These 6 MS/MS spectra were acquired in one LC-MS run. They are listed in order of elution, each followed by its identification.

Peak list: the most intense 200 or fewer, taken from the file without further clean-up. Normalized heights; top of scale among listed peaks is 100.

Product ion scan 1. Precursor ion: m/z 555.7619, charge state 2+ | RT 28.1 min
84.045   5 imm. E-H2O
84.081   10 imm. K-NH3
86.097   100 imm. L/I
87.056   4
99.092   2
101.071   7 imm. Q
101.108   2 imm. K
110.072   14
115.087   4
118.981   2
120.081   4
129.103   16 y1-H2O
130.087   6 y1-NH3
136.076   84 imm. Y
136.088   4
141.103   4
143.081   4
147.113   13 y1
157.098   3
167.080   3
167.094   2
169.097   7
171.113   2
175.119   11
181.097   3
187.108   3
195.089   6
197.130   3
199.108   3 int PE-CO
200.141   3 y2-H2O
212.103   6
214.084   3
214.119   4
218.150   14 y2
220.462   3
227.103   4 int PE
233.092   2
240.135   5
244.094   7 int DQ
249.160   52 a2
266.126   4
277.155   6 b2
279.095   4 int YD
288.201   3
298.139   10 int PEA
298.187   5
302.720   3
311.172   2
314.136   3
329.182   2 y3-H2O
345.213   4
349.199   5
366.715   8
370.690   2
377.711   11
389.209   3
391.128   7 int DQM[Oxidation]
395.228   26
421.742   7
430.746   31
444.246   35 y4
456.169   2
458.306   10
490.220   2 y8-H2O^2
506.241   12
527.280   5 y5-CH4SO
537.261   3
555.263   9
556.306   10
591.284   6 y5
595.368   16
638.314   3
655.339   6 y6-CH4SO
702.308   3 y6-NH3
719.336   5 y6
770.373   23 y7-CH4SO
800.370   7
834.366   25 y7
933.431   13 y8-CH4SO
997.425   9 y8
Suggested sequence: IYDQM[Oxidation]PEAK (0.99)
Source protein: Probable NADH dehydrogenase [ubiquinone] iron-sulfur protein 7, mitochondrial (nduf-7, Q94360)
Protein positions: 123-131
Residues the ladder does not order: P6-E7

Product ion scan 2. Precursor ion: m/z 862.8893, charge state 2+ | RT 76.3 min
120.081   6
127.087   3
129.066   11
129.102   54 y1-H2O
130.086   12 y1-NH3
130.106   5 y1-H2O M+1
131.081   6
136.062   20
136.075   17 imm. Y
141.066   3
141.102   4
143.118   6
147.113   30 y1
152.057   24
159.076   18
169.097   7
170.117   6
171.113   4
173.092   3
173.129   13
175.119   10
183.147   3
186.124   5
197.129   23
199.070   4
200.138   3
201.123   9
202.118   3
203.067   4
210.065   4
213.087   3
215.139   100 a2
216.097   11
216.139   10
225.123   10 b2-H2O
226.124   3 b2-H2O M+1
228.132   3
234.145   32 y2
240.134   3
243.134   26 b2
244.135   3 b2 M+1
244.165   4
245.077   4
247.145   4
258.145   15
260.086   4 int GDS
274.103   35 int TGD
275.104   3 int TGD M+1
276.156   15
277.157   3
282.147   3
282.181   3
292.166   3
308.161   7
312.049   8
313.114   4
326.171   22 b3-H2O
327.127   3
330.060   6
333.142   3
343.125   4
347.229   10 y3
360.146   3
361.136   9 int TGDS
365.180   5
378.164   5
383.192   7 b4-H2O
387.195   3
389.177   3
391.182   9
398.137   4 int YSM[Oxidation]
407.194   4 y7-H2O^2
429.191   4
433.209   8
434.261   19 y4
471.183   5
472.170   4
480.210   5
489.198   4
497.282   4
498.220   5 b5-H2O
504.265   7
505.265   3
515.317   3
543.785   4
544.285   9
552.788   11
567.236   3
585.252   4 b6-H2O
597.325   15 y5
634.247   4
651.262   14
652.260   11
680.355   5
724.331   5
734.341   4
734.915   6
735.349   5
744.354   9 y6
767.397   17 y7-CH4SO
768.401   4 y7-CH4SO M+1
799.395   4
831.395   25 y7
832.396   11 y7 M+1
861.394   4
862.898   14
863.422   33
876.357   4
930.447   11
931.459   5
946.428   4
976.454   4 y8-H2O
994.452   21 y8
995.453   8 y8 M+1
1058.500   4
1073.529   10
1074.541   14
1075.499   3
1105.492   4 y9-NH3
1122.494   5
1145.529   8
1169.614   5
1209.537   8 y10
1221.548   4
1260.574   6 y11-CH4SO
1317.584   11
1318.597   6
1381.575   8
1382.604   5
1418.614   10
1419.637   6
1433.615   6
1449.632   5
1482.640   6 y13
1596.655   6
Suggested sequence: EITGDSQYSM[Oxidation]YSLSK (0.99)
Source protein: NadR/Ttd14 AAA domain-containing protein (unc-132, O01619)
Protein positions: 468-482
Residues the ladder does not order: E1-I2, T3-D5, S6-Q7

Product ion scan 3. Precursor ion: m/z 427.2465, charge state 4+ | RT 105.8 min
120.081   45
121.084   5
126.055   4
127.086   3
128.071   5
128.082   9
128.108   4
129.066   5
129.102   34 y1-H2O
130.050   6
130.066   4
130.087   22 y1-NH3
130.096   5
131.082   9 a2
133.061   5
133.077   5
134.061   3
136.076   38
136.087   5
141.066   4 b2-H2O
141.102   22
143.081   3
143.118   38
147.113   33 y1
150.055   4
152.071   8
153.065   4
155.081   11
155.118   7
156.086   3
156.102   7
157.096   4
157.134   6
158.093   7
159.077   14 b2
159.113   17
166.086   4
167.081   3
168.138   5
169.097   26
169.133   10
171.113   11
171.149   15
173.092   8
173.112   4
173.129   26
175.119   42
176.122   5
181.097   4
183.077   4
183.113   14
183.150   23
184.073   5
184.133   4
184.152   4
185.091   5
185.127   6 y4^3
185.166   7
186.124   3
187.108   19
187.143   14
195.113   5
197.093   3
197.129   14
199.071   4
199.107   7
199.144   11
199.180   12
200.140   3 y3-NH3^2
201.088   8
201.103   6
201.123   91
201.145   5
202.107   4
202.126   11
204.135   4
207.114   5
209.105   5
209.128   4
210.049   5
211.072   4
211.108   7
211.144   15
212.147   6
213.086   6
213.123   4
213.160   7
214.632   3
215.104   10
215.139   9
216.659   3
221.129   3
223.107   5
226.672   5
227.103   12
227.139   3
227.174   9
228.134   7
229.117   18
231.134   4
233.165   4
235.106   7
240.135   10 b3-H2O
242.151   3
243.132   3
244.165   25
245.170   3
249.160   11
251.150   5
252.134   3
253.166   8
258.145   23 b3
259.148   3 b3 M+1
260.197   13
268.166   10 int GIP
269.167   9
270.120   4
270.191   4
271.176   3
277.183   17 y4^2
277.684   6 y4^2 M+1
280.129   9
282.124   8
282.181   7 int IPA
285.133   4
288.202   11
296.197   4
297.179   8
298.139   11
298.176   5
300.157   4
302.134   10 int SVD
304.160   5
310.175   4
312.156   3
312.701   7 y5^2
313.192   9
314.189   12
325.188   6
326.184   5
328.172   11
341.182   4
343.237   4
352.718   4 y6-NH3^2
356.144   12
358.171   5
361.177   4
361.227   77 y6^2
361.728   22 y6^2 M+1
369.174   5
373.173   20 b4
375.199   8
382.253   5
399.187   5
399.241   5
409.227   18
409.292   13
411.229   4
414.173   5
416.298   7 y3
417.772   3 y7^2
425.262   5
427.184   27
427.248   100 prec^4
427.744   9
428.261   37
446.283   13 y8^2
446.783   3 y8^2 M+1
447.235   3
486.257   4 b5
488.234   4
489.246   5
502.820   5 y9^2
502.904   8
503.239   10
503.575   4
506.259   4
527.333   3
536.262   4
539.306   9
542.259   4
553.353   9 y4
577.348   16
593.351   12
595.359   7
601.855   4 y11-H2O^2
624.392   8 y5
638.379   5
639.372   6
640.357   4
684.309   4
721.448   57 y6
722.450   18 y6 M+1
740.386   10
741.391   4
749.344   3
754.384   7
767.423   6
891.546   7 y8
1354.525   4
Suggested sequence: ASVDIESLGIPAHLRK (0.99)
Source protein: glutamate synthase (NADH) (CELE_W07E11.1, K8F7V7)
Protein positions: 1659-1674
Residues the ladder does not order: A1-S2, E6-S7, L14-R15

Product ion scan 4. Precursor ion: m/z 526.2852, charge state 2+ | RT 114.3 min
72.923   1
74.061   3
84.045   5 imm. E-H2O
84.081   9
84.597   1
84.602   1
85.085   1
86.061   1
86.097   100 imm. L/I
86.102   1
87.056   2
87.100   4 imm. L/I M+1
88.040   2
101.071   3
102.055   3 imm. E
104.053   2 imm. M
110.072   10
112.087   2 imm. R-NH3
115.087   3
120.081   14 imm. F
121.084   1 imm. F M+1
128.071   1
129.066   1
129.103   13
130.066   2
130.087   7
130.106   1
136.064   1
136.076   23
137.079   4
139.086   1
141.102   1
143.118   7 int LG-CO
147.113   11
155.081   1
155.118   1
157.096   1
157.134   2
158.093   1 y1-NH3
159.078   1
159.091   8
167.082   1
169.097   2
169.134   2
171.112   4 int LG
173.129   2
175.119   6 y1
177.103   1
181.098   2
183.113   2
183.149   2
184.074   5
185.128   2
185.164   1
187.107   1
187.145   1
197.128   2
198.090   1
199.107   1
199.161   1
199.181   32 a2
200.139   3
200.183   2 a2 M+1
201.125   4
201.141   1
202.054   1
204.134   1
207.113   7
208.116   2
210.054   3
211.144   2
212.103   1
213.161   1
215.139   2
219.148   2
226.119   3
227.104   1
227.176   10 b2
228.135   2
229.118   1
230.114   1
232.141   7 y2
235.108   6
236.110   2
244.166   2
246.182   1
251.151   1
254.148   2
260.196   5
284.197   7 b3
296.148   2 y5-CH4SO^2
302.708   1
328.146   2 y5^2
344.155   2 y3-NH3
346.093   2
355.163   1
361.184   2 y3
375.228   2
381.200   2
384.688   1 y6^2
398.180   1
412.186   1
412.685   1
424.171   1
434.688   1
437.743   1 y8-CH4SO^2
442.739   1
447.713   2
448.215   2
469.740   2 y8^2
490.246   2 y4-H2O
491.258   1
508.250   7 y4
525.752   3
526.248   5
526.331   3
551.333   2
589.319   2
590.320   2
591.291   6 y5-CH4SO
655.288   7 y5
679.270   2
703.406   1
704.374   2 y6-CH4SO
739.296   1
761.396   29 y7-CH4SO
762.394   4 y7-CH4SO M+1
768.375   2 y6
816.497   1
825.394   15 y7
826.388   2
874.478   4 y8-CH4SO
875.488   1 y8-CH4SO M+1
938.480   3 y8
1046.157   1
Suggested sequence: ILGLM[Oxidation]FEGR (0.99)
Source protein: Trans-Golgi network integral membrane protein 2 (tgn-38, G5EFW0)
Protein positions: 290-298
Residues the ladder does not order: none

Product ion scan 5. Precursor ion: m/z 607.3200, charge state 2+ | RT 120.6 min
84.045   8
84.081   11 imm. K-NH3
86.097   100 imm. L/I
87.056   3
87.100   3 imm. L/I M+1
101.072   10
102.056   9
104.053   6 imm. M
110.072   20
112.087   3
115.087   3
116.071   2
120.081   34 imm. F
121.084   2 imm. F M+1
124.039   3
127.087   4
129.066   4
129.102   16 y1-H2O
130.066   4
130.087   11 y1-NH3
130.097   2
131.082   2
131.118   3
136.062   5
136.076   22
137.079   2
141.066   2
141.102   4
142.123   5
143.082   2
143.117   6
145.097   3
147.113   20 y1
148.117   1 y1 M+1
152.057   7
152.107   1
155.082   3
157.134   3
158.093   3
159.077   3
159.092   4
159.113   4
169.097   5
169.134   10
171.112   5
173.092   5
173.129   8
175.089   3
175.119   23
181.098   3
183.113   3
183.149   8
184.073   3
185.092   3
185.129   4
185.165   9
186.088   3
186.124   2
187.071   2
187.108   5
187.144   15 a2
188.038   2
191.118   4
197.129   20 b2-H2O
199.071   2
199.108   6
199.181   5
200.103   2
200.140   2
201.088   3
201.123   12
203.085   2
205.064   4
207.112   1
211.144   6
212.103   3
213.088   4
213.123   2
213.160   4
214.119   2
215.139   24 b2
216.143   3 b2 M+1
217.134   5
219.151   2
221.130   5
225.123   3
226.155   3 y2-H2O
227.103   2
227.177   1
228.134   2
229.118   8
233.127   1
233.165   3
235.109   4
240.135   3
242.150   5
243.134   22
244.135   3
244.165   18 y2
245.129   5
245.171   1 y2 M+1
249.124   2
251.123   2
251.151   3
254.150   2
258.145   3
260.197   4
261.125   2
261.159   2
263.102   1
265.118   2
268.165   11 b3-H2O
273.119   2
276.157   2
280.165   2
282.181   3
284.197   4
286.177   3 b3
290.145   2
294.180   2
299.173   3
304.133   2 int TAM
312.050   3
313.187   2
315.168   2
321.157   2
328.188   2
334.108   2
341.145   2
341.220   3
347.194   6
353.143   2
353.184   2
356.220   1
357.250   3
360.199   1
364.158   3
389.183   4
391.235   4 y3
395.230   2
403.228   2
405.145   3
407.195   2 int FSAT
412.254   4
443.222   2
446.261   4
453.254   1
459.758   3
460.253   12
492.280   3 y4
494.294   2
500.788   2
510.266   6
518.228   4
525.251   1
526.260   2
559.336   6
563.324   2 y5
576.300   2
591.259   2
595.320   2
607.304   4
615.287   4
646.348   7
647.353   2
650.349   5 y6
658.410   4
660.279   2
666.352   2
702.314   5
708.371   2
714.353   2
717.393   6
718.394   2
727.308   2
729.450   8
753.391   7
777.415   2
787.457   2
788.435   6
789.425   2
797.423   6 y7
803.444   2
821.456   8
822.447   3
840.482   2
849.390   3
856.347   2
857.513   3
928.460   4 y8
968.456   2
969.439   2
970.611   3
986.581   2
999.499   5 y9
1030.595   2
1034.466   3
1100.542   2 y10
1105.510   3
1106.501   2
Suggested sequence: ITAMFSATFPK (0.99)
Source protein: ATP-dependent RNA helicase laf-1 (laf-1, D0PV95)
Protein positions: 427-437
Residues the ladder does not order: none
Probably mixed in: SITAHPTLPLAASVGIDR/3 at m/z 607.01, with 175.119 y1; 201.123 b2; 290.145 y2; 403.228 y3; 460.253 y4; 510.266 b5; 646.348 y6; 708.371 b7; 717.393 y7; 821.456 b8

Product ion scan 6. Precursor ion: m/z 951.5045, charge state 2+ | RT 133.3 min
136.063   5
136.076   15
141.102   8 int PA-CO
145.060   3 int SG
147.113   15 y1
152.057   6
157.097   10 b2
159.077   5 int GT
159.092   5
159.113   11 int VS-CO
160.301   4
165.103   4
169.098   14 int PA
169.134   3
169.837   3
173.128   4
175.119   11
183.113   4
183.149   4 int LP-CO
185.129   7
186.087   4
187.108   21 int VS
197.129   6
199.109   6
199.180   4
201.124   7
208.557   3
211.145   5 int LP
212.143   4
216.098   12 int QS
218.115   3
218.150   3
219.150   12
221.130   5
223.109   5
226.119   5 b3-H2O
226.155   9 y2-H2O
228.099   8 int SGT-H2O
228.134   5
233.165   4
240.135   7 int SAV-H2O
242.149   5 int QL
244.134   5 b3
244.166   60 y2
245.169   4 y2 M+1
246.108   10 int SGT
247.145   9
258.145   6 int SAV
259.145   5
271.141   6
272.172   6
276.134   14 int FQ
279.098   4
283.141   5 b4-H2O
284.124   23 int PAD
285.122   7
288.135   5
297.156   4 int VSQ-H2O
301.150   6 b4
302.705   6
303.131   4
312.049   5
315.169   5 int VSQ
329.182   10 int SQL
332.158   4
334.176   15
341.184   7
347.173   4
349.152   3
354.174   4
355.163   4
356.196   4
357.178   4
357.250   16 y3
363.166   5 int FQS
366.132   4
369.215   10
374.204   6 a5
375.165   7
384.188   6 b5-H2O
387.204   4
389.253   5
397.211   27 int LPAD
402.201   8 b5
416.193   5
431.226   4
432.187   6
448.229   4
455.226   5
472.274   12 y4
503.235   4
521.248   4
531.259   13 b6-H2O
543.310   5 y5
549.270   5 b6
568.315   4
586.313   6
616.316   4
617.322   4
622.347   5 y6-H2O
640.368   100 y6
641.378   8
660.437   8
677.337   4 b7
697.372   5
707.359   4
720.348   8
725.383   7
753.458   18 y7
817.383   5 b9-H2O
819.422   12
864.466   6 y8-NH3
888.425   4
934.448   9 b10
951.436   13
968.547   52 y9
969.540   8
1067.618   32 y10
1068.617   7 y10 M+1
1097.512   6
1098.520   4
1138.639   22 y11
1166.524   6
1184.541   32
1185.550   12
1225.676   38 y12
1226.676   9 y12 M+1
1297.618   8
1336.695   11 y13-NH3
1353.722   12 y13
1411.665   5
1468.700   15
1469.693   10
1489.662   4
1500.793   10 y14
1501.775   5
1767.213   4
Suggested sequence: GVSGTFQSAVSQLPADLPK (0.99)
Source protein: ATP synthase subunit d, mitochondrial (atp-5, Q17763)
Protein positions: 35-53
Residues the ladder does not order: G1-V2, S11-Q12

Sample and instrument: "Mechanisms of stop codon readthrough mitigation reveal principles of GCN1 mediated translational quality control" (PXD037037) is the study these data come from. The study covers Caenorhabditis elegans and Homo sapiens. The study examines how metazoan cells clear proteins made by stop codon readthrough into the 3′UTR, involving the BAG6 chaperone complex and the ribosome collision sensor GCN1. Proteomics covers affinity pull-downs (GFP-Trap interactome and mRNA pull-down of a YFP reporter) from C. elegans and samples from human HEK293 cells. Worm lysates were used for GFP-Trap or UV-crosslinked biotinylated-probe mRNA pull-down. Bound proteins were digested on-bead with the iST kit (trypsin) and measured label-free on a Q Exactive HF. Protein digestion was performed with trypsin. Acquisition details: instrument Q Exactive HF, fragmentation HCD.